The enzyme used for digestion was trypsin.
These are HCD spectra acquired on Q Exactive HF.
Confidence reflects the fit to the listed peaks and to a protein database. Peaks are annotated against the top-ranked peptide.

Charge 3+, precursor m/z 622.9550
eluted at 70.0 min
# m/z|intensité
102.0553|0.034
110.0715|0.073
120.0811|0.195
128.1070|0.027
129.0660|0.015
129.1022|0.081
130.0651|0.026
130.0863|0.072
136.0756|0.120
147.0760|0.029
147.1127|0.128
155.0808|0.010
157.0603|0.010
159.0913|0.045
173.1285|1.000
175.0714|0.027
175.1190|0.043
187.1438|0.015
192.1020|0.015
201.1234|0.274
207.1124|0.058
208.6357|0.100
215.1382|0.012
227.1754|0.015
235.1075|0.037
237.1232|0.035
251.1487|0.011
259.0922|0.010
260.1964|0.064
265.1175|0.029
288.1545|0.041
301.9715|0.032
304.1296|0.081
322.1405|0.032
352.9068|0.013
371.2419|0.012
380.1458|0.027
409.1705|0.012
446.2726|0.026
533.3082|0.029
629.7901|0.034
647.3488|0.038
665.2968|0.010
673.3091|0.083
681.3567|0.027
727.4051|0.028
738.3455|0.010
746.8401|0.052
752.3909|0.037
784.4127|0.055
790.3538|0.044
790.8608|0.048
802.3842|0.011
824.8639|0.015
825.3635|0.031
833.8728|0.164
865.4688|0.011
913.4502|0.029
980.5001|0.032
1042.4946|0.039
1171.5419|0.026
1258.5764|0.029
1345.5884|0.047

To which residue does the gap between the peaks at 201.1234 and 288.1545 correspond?
The gap comes to 87.0311. The residue that fits is serine (S), residue mass 87.0320.

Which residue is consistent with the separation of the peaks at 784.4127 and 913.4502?
The gap is 129.0375, which matches glutamate (E), residue mass 129.0426.

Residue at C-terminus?
Lysine (K)

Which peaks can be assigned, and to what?
173.1285 a2; 201.1234 b2; 120.0811 immonium F; 833.8728 y14 2+; 147.1127 y1; 673.3091 y11 2+; 129.1022 y1-H2O; 304.1296 SSF-H2O internal; 110.0715 immonium H; 130.0863 y1-NH3; 260.1964 y2; 207.1124 SF-CO internal; 784.4127 y6; 746.8401 y12 2+; 790.8608 y13 2+ M+1; 1345.5884 y11; 159.0913 immonium W; 790.3538 y13 2+; 288.1545 b3; 1042.4946 y8; 647.3488 y5; 235.1075 SF internal; 629.7901 y10 2+; 102.0553 immonium E; 322.1405 SSF internal; 825.3635 b8; 913.4502 y7; 147.0760 SS-CO internal; 1258.5764 y10; 533.3082 y4; 175.0714 SS internal; 1171.5419 y9; 446.2726 y3; 824.8639 y14-H2O 2+; 409.1705 SSFS internal; 157.0603 SS-H2O internal; 259.0922 EE internal

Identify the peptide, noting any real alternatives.
  SLSSFSSEEEHNSWIK (confident)

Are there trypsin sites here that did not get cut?
Missed sites: 0.

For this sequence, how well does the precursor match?
By calculation the m/z is 622.9550, which means an error of 0.0 ppm.

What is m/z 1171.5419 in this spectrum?
It is y9 at m/z 1171.5419: the last 9 residues (EEEHNSWIK), charge 1+.